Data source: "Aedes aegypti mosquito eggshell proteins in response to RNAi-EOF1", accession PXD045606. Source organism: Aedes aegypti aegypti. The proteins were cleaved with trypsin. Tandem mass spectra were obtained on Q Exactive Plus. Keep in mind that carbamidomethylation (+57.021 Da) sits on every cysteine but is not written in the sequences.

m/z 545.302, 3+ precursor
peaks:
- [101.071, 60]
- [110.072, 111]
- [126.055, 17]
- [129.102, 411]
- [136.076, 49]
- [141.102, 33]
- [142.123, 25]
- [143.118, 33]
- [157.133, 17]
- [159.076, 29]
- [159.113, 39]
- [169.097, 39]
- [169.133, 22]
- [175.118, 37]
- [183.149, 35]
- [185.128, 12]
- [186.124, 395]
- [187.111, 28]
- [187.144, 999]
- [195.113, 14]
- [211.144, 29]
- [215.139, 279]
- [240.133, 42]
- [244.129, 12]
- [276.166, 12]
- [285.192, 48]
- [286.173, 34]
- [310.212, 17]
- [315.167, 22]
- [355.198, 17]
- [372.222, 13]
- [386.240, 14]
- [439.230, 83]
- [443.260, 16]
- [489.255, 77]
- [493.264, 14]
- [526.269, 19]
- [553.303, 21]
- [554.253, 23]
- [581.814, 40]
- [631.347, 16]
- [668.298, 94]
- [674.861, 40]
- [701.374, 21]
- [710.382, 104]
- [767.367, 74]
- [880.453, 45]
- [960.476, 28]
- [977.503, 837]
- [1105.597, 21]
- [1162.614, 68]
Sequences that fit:
1. TLASVGKPLVNDYTR | secure, 99%
Modifications: none | Explained intensity: 80% | Bond coverage: 13 of 14 | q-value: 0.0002 | Protein: AAEL008829-PA (AaeL_AAEL008829, A0A1S4FKP5) | Location: 114-128 | Neutral mass: 1632.884 Da | Residues whose order the peaks leave open: T1-L2
Annotation: 136.076 (Imm-Y) | 157.133 (int LA-CO) | 159.076 (int AS) | 175.118 (y1) | 183.149 (int PL-CO) | 185.128 (int LA) | 186.124 (int GK) | 187.144 (a2) | 211.144 (int PL) | 215.139 (b2) | 244.129 (int SVG) | 276.166 (y2) | 285.192 (int VGK) | 286.173 (b3) | 310.212 (int PLV) | 315.167 (int ASVG) | 355.198 (b4-H2O) | 372.222 (int SVGK) | 439.230 (y3) | 489.255 (y8(2+)) | 553.303 (y9(2+)) | 554.253 (y4) | 581.814 (y10(2+)) | 631.347 (y11(2+)) | 668.298 (y5) | 674.861 (y12(2+)) | 701.374 (y13-H2O(2+)) | 710.382 (y13(2+)) | 767.367 (y6) | 880.453 (y7) | 960.476 (y8-NH3) | 977.503 (y8) | 1105.597 (y9) | 1162.614 (y10)